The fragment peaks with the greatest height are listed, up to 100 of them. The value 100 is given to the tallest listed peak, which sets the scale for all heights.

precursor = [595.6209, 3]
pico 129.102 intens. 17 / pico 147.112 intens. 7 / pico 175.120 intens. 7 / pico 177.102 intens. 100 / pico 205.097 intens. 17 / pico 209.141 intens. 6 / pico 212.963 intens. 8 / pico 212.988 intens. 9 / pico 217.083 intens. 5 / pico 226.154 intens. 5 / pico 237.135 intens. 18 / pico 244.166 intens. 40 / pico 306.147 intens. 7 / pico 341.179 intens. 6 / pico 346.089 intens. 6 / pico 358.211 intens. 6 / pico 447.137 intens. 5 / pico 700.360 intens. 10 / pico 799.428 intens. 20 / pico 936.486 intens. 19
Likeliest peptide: GFTDDDVVHVEGGVNPK
P(correct): 0.99
Runners-up: none in contention
Bond coverage: 8 of 16
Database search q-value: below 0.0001
Precursor neutral mass: 1783.841 Da
Ion assignments: y1 = 147.112; y2 = 244.166; y3 = 358.211; y7 = 700.360; y8 = 799.428; y9 = 936.486; b2 = 205.097; b3 = 306.147; y1-H2O = 129.102; y2-H2O = 226.154; y3-NH3 = 341.179; a2 = 177.102; int. VH-CO = 209.141; int. TD = 217.083; int. VH = 237.135; int. DDD = 346.089; int. TDDD = 447.137

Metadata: The sample comes from Microbacterium sp. LEw-1055. Experimental condition: strain: Viu22. The peptides result from digestion with trypsin. Data were collected on Q Exactive HF.